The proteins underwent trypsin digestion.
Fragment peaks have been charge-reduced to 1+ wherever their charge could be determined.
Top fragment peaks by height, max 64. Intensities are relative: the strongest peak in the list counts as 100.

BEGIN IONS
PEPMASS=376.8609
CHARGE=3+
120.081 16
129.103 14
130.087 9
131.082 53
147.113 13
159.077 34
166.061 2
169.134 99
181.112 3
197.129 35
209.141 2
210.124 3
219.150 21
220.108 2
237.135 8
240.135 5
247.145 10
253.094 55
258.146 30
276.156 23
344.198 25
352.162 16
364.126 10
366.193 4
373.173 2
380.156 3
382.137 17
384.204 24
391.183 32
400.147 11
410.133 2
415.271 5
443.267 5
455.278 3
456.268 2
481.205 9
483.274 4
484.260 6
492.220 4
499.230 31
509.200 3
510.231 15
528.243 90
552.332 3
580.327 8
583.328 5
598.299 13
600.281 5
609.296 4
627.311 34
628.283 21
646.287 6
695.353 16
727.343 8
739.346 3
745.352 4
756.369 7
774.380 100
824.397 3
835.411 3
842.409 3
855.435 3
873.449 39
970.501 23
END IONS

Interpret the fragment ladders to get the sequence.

Precursor m/z = 376.8609, charge = 3+, neutral mass = 1127.561 Da.

y series, reading in from the C-terminus, initial value water plus a proton (19.018):
y1 147.113: +128.095 = K
y2 276.156: +129.043 = E
y3 391.183: +115.027 = D
y4 528.243: +137.060 = H
y5 627.311: +99.068 = V
y6 774.380: +147.069 = F
y7 873.449: +99.069 = V
y8 970.501: +97.052 = P
From the end of the y ladder to the whole peptide (MH+): 158.07 = a gap that fits A + S, or G + T (order open)

What the steps support is <gap 158.07>PVFVHDEK; they leave the rest open.

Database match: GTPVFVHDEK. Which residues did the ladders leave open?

Gap 158.07 -> GT (158.069)
The peptide's calculated mass is 1127.561 Da.

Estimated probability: 99%
Peak annotations:
120.081  imm. F
129.103  y1-H2O+
130.087  y1-NH3+
131.082  a2+
147.113  y1+
159.077  b2+
169.134  int PV-CO
197.129  int PV
209.141  int VH-CO
219.150  int VF-CO
237.135  int VH
247.145  int VF
253.094  int HD
258.146  y2-H2O+
276.156  y2+
344.198  int PVF
352.162  int VHD
364.126  int HDE-H2O
373.173  y3-H2O+
382.137  int HDE
384.204  int FVH
391.183  y3+
443.267  int PVFV
481.205  int VHDE
483.274  int VFVH
484.260  b5-H2O+
499.230  int FVHD
510.231  y4-H2O+
528.243  y4+
580.327  int PVFVH
583.328  b6-H2O+
609.296  y5-H2O+
627.311  y5+
695.353  int PVFVHD
756.369  y6-H2O+
774.380  y6+
835.411  b8-H2O+
855.435  y7-H2O+
873.449  y7+
970.501  y8+